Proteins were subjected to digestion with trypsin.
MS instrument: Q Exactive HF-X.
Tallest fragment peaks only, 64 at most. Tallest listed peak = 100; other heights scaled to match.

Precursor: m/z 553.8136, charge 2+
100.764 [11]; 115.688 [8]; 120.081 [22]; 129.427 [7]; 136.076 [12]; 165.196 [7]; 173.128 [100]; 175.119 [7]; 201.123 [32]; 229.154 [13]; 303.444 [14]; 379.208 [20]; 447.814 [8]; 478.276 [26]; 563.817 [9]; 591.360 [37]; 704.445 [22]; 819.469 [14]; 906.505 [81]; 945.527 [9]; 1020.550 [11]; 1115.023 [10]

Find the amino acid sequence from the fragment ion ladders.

A precursor at m/z 553.8136 with charge 2+ means a neutral mass of 1105.613 Da.

y ladder, read from the C-terminal end, beginning with water plus a proton (19.018):
y1 175.119: +156.101 = R
y3 379.208: +204.089 = a gap consistent with F + G
y4 478.276: +99.068 = V
y5 591.360: +113.084 = L/I
y6 704.445: +113.085 = L/I
y7 819.469: +115.024 = D
y8 906.505: +87.036 = S
From the final y ion to the full peptide (MH+): 200.11 = a gap consistent with L/I + S, or T + V

From these steps alone: (200.11 Da)SDLLV(204.089 Da)R. I and L are not distinguished.

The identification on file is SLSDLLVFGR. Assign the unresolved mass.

The gap of 200.11 is SL, calculated 200.116.
The gap of 204.089 is FG, calculated 204.090.
Calculated mass 1105.613 Da; observed 1105.613 Da.

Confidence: 99%
Annotated peaks:
ion	m/z
imm. F	120.081
a2	173.128
y1	175.119
b2	201.123
y3	379.208
y4	478.276
y5	591.360
y6	704.445
y7	819.469
y8	906.505